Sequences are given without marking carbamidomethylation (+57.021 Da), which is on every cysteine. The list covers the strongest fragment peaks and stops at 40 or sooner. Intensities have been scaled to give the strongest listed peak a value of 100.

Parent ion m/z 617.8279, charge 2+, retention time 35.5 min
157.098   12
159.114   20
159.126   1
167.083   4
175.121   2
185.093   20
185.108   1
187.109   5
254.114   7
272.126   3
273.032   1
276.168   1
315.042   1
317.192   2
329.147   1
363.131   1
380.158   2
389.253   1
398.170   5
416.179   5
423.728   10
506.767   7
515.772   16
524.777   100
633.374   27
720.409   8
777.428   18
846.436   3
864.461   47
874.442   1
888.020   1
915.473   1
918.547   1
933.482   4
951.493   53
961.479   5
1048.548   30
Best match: SVPSSGSPFITR
Match confidence: 99%
Modified residues: none
Molecular formula: C54H87N15O18
Monoisotopic mass: 1233.6354 Da
Precursor mass error: +4.8 ppm
Bond coverage: 9 of 11
Source protein: Dystrobrevin alpha (DTNA, Q9Y4J8)
Protein positions: 353-364
Precursor neutral mass: 1233.641 Da
Stretches of unproven order: S1-V2, P8-F9
Explained peaks:
157.10: int(PS-CO)
159.11: a2
167.08: int(PS-H2O)
175.12: y1
185.09: int(PS)
187.11: b2
254.11: int(PSS-H2O)
272.13: int(PSS)
276.17: y2
329.15: int(PSSG)
389.25: y3
416.18: int(PSSGS)
423.73: y8-H2O^2+
515.77: y10-H2O^2+
524.78: y10^2+
633.37: y5
720.41: y6
777.43: y7
864.46: y8
933.48: y9-H2O
951.49: y9
1048.55: y10

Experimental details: Species: Homo sapiens. The spectra were recorded with HCD fragmentation.